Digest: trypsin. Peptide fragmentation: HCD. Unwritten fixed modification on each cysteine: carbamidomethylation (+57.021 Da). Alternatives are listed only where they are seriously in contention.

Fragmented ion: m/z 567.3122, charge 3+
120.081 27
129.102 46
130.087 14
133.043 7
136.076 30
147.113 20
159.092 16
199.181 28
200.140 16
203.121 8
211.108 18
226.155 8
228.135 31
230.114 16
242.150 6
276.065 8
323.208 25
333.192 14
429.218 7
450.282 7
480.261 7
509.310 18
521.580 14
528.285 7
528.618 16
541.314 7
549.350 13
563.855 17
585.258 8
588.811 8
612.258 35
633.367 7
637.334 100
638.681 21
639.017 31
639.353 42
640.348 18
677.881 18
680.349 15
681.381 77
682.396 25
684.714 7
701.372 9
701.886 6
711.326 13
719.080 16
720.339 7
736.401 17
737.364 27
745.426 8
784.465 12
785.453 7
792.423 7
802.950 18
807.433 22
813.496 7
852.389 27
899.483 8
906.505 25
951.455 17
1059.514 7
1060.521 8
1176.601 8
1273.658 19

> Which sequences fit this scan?
VQAKPPKVDGAEFWK - 99%

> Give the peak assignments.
{"y(1)": 147.113, "y(2)": 333.192, "y(3)": 480.261, "y(5)": 680.349, "y(6)": 737.364, "y(7)": 852.389, "y(8)": 951.455, "y(10)": 1176.601, "y(10)^2": 588.811, "y(11)": 1273.658, "y(11)^2": 637.334, "y(12)^2": 701.372, "b(2)": 228.135, "y(1)-18": 129.102, "y(1)-17": 130.087, "y(6)-17": 720.339, "y(14)-17^2": 792.423, "b(2)-17": 211.108, "a(2)": 200.140, "internal KPP": 323.208, "immonium F": 120.081, "immonium W": 159.092}
Probably mixed in: GRNTPLCDSFVFRK [z=3] - b(4) 429.218, y(3) 450.282, y(4) 549.350, b(6) 639.353